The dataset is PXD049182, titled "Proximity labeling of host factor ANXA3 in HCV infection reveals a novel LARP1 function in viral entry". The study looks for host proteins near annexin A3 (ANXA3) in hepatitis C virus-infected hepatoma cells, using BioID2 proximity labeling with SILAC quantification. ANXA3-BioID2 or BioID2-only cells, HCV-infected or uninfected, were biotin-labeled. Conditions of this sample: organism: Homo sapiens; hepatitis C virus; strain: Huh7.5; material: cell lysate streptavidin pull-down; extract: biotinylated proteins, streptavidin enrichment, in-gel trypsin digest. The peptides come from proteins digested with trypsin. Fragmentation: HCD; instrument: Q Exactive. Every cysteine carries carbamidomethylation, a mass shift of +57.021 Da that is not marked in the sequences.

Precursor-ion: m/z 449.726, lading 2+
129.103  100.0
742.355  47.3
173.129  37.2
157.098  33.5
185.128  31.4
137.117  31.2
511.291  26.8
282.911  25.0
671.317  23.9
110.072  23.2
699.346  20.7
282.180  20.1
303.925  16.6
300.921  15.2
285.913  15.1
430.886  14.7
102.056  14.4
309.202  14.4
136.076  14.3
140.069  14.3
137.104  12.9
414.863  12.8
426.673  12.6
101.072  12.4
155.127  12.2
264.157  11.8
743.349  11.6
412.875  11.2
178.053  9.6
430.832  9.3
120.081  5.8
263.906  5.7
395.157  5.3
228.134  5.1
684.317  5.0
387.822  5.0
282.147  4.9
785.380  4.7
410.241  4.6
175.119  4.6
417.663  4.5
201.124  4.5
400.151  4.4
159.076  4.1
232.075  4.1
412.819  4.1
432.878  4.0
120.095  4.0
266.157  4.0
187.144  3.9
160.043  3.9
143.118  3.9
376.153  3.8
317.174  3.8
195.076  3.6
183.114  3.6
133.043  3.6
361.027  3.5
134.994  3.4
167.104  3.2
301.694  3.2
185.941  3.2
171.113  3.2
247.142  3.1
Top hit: GVACTQPR[+10.0083] (0.99)
Molecular formula: C29[13C]6H61N9[15N]4O12S; Calculated mass: 897.4366 Da; Intensity explained: 39%; Backbone bonds with an ion: 6 of 7; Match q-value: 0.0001; Order not shown by the fragments: G1-V2
Ions assigned: 185.128: y1, 282.180: y2, 410.241: y3, 511.291: y4, 671.317: y5, 742.355: y6, 157.098: b2, 228.134: b3, 247.142: y4-18^2, 129.103: a2, 101.072: imm. Q, 133.043: imm. C(cam)